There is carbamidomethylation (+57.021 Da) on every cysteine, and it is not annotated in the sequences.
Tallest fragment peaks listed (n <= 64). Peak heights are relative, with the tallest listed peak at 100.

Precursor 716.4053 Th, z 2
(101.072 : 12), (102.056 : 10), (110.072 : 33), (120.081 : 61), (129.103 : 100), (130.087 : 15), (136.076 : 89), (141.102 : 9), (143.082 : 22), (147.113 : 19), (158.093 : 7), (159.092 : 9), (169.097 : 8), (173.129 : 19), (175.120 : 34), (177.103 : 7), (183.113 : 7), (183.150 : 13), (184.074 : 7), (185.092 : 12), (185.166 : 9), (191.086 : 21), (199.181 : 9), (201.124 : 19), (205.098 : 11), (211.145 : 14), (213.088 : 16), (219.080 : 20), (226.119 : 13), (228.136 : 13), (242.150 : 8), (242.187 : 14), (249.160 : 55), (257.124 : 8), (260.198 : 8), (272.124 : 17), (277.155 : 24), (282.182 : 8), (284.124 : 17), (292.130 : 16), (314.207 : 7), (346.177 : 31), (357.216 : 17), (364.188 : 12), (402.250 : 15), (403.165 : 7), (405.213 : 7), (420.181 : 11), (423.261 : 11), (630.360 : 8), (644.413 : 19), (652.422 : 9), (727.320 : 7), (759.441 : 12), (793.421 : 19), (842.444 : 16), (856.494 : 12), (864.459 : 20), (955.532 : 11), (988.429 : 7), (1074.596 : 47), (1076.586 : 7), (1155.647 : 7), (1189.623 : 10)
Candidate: LYSIIYQQYLK
Reliability: very likely
Modified residues: none | Precursor error: +10.5 ppm | Matched intensity: 40% | Bonds covered: 7 of 10 | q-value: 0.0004 | Source protein: Histone acetyltransferase type B catalytic subunit (hat-1, Q7RYU8) | Taxon: Neurospora crassa | Precursor neutral mass: 1430.796 Da
Annotation: 101.072 (immonium Q), 129.103 (y1-H2O), 130.087 (y1-NH3), 136.076 (immonium Y), 147.113 (y1), 242.187 (y2-H2O), 249.160 (a2), 260.198 (y2), 277.155 (b2), 314.207 (int SII), 346.177 (b3-H2O), 364.188 (b3), 405.213 (int IYQ), 423.261 (y3), 842.444 (y6), 864.459 (b7-NH3), 955.532 (y7), 1155.647 (y9)

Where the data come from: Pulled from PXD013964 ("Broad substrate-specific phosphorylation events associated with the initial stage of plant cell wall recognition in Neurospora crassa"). The sample derives from Neurospora crassa. Recorded for this sample: strain: FGSC 2489; genotype: wild type; medium: Vogel's salts, pre-grown on 2% sucrose; treatment: cellobiose; dose: 0.5%; time: 2 minute. Digestion: trypsin. The peptides were measured on Q Exactive.